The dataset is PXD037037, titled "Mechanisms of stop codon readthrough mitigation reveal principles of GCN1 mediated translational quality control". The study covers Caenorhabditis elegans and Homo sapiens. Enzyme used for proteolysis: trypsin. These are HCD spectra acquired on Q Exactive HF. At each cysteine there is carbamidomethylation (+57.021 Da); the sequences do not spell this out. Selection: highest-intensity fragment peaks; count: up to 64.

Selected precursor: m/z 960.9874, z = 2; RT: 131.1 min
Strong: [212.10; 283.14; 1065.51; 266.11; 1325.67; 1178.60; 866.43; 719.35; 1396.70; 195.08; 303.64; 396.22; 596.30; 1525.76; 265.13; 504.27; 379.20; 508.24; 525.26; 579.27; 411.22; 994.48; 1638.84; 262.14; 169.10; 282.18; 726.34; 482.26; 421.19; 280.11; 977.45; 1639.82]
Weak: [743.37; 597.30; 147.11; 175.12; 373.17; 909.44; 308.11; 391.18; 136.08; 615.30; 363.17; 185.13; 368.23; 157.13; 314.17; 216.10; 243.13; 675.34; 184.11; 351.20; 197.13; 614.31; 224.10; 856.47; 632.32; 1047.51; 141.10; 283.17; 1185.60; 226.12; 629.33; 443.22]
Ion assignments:
y1 147.11
y2 262.14
y3 391.18
y4 504.27
y5 632.32
y6 719.35
y7 866.43
y8 994.48
y9 1065.51
y10 1178.60
y11 1325.67
y12 1396.70
y13 1525.76
y14 1638.84
b2 212.10
b3 283.14
b4 396.22
b5 525.26
b6 596.30
b7 743.37
b8 856.47
y3-H2O 373.17
y5-H2O 614.31
y5-NH3 615.30
y8-NH3 977.45
y9-H2O 1047.51
b2-NH3 195.08
b3-H2O 265.13
b3-NH3 266.11
b4-NH3 379.20
b5-NH3 508.24
b6-NH3 579.27
b7-NH3 726.34
b11-NH3 1185.60
a2 184.11
a4 368.23
internal-PA-CO 141.10
internal-AL-CO 157.13
internal-PA 169.10
internal-AL 185.13
internal-SQ 216.10
internal-LE 243.13
internal-PAL 282.18
internal-ALE 314.17
internal-QFS 363.17
internal-PALE 411.22
internal-PALEA 482.26
internal-PALEAF 629.33
First choice: NPALEAFLAQFSQLEDK
Estimated confidence: 0.99
Lower-ranked matches: -
Mods: none
Formula: C87H133N21O28
Error: -1.4 ppm
Matched intensity: 86%
Backbone bonds with an ion: 15 of 16
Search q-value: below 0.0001
Source protein: Torsin-1A-interacting protein 2 (TOR1AIP2, Q8NFQ8)
Position in protein: 249-265
Species: Homo sapiens
Precursor neutral mass: 1919.960 Da
Order not fixed by the main ion series: N1-P2